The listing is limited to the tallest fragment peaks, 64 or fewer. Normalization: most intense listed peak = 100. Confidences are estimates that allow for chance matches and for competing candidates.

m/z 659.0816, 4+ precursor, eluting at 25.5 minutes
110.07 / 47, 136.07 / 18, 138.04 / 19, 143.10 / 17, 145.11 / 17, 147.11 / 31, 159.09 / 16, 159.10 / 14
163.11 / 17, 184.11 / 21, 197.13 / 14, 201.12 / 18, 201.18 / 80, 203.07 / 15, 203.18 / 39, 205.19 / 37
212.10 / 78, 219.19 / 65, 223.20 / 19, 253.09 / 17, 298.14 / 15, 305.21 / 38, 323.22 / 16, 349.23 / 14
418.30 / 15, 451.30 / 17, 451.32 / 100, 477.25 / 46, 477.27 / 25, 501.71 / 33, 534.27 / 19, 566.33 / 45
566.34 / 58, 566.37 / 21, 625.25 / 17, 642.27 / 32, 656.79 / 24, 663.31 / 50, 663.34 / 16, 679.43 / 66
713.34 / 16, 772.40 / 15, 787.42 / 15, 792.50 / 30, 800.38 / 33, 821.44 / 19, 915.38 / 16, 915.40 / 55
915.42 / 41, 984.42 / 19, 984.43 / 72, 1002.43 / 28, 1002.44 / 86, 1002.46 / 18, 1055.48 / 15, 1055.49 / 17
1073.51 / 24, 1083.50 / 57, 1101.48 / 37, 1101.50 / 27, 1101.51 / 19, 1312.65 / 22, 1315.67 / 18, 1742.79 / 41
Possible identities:
1. (itraq8)-GDGEHDSVPNLSDDVLLDK(itraq8) - 99%
Calculated monoisotopic mass: 2632.3442 Da
Error: -17.8 ppm
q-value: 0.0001
Explained peaks: [(110.07, "Imm-H"), (305.21, "whole tag"), (451.32, "y1"), (534.27, "b3"), (566.34, "y2"), (642.27, "int PNLSDD"), (656.79, "b10²⁺"), (663.31, "b4"), (679.43, "y3"), (713.34, "b11²⁺"), (800.38, "b5"), (915.40, "b6"), (984.43, "b7-H2O"), (1002.44, "b7"), (1073.51, "a8"), (1083.50, "b8-H2O"), (1101.51, "b8"), (1742.79, "b14")]

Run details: The origin of the sample is Arachis hypogaea. iTRAQ-labelled peptides pooled, fractionated by high-pH (pH 9.8) reversed-phase HPLC on a Prominence system, fractions analysed on a TripleTOF 5600. Experimental condition: run type: fraction series; material: shell; extract: high-pH reversed-phase peptide fraction; itraq channels: mixed treatment conditions. Cleavage enzyme: trypsin. The spectra were recorded on TripleTOF 5600.